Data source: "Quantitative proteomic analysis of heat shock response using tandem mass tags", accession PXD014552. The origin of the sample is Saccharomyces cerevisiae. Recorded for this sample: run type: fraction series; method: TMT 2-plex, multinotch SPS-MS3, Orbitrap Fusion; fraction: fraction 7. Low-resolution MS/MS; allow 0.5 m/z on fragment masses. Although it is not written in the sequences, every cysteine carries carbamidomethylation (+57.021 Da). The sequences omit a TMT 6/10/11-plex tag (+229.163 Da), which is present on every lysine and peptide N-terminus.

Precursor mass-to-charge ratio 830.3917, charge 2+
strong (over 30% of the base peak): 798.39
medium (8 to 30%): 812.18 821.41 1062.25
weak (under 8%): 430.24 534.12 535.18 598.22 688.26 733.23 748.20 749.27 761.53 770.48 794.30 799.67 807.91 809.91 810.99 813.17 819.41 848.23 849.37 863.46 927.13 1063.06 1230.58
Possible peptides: no reliable match
Measured neutral mass: 1658.769 Da